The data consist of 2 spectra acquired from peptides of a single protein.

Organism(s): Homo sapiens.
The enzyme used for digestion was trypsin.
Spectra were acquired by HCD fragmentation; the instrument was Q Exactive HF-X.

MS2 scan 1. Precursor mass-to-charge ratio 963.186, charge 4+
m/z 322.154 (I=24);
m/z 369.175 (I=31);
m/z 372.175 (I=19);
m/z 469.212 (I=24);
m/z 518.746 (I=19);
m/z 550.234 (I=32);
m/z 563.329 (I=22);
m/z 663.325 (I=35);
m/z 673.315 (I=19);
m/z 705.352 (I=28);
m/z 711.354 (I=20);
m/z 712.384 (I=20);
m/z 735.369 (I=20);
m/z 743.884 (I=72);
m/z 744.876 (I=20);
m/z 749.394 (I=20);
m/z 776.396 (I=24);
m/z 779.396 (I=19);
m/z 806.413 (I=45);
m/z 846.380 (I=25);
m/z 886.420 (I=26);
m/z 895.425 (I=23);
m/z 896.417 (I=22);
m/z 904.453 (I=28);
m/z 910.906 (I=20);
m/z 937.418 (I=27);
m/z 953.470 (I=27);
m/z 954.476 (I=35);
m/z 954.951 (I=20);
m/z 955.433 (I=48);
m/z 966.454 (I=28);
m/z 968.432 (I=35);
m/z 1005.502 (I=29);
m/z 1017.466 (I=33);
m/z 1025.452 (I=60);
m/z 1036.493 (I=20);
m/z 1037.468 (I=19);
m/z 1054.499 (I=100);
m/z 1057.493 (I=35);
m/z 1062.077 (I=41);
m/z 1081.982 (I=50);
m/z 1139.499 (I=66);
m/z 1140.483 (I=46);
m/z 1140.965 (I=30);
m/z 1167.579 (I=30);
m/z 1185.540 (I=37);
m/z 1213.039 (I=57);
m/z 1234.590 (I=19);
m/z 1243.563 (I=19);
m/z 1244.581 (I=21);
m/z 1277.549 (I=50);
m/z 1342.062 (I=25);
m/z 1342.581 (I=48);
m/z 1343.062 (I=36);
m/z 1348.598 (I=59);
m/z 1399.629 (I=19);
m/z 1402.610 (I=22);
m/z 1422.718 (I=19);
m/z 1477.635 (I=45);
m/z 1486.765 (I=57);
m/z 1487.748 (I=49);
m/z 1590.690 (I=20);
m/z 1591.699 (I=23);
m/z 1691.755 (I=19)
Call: WYKFNDTVIEEFDLNDETLEYECFGGEYRPK
Probability correct: 0.99
Competing matches: none close
Peak identities:
m/z 563.329: y4
m/z 749.394: y6
m/z 806.413: y7
m/z 953.470: y8
m/z 1185.540: y10
m/z 1348.598: y11
m/z 1477.635: y12
m/z 1691.755: y14
m/z 846.380: y14^2
m/z 910.906: y15^2
m/z 968.432: y16^2
m/z 1025.452: y17^2
m/z 1081.982: y18^2
m/z 1139.499: y19^2
m/z 1213.039: y20^2
m/z 1277.549: y21^2
m/z 1342.062: y22^2
m/z 955.433: b7
m/z 1054.499: b8
m/z 1167.579: b9
m/z 937.418: b7-H2O
m/z 469.212: b7-H2O^2
m/z 1036.493: b8-H2O
m/z 1037.468: b8-NH3
m/z 518.746: b8-H2O^2
m/z 322.154: a2
m/z 372.175: int(IEE)

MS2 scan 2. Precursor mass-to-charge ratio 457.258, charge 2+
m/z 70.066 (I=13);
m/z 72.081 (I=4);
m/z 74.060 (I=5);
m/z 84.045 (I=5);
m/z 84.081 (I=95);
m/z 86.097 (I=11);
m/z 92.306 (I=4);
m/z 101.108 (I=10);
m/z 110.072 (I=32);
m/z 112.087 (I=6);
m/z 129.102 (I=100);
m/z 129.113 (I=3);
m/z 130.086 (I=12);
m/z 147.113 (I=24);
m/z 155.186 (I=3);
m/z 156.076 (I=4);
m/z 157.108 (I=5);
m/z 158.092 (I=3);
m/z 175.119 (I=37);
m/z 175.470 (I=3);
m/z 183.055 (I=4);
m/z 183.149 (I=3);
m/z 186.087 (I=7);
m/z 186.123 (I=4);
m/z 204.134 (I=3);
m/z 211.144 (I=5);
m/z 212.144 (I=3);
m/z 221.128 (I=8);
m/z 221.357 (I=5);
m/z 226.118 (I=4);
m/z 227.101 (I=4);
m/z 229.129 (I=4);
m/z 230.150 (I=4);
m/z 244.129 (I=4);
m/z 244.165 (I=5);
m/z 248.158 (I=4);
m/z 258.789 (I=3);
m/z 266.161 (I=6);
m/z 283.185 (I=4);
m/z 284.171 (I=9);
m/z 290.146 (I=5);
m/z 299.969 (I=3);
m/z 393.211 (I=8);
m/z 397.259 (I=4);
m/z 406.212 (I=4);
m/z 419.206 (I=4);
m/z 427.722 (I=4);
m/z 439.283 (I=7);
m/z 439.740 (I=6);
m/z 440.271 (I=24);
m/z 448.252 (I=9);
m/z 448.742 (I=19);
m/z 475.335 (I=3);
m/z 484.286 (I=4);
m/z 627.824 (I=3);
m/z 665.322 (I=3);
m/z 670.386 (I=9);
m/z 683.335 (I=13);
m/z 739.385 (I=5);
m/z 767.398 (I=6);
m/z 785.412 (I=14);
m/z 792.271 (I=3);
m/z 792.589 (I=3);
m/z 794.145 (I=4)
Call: KDSVSLHK
Probability correct: 0.99
Competing matches: none close
Peak identities:
m/z 147.113: y1
m/z 284.171: y2
m/z 397.259: y3
m/z 484.286: y4
m/z 670.386: y6
m/z 785.412: y7
m/z 393.211: y7^2
m/z 244.129: b2
m/z 767.398: b7
m/z 129.102: y1-H2O
m/z 130.086: y1-NH3
m/z 266.161: y2-H2O
m/z 226.118: b2-H2O
m/z 227.101: b2-NH3
m/z 101.108: a1
m/z 448.252: precursor-H2O^2
m/z 448.742: precursor-NH3^2
m/z 72.081: imm V
m/z 84.081: imm K-NH3
m/z 86.097: imm L/I
m/z 110.072: imm H

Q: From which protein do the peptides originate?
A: Ubiquitin carboxyl-terminal hydrolase 24 (USP24, Q9UPU5).